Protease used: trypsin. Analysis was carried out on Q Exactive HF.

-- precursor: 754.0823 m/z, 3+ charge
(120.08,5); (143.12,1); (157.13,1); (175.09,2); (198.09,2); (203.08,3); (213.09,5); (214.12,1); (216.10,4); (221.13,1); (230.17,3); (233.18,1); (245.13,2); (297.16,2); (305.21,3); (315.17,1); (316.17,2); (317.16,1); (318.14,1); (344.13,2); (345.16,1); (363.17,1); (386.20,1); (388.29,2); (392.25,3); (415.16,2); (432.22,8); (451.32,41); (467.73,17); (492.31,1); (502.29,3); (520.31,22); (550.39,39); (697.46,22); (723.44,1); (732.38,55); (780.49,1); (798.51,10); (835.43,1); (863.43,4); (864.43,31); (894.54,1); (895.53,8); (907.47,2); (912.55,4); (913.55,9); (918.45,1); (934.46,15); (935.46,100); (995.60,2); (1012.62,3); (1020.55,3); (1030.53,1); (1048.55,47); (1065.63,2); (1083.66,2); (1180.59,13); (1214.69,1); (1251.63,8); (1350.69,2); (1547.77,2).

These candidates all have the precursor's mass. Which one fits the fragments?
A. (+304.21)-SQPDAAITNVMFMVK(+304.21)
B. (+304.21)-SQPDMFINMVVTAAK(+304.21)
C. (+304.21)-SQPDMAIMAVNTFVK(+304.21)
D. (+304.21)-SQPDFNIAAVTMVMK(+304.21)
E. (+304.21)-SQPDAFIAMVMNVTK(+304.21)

Answer C: (+304.21)-SQPDMAIMAVNTFVK(+304.21).

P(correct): 99%
Fragment ions:
immonium F: 120.08
internal-MA-CO: 175.09
internal-NT-H2O: 198.09
internal-MA: 203.08
internal-PD: 213.09
internal-VN: 214.12
internal-NT: 216.10
internal-IM: 245.13
internal-VNT-H2O: 297.16
intact tag: 305.21
internal-VNT: 315.17
internal-MAI: 316.17
internal-PDM: 344.13
internal-NTF-H2O: 345.16
internal-NTF: 363.17
internal-AVNT: 386.20
b1: 392.25
internal-PDMA: 415.16
y1: 451.32
a2: 492.31
b2-H2O: 502.29
b2: 520.31
y2: 550.39
y3: 697.46
b4: 732.38
y4-H2O: 780.49
y4: 798.51
a5: 835.43
b5: 863.43
y5-H2O: 894.54
y5-NH3: 895.53
y5: 912.55
b6: 934.46
y7-NH3: 1065.63